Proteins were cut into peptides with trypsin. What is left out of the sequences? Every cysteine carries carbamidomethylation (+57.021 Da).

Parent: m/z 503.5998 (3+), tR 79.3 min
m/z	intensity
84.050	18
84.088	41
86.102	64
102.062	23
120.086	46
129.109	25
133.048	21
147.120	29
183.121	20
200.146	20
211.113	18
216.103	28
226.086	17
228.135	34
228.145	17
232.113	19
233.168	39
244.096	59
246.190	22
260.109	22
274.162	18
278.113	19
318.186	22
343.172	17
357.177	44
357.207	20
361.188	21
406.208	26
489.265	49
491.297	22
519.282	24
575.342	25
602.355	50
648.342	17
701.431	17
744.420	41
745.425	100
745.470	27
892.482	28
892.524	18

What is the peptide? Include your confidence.
KYNIECVLNEVK (prob. 99%)

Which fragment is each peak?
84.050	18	?
84.088	41	?
86.102	64	?
102.062	23	?
120.086	46	?
129.109	25	?
133.048	21	?
147.120	29	?
183.121	20	?
200.146	20	?
211.113	18	?
216.103	28	?
226.086	17	?
228.135	34	?
228.145	17	?
232.113	19	?
233.168	39	?
244.096	59	?
246.190	22	y2
260.109	22	?
274.162	18	b2-H2O
278.113	19	?
318.186	22	?
343.172	17	?
357.177	44	int. NIE
357.207	20	y3-H2O
361.188	21	?
406.208	26	b3
489.265	49	y4
491.297	22	a4
519.282	24	b4
575.342	25	?
602.355	50	y5
648.342	17	b5
701.431	17	y6
744.420	41	?
745.425	100	?
745.470	27	?
892.482	28	?
892.524	18	?

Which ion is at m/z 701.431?
What appears at m/z 701.431 is y6, namely the last 6 residues (VLNEVK), charge 1+.

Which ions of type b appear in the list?
b3, b4 and b5.

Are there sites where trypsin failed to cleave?
Missed cleavages: 1; C-terminal to K1.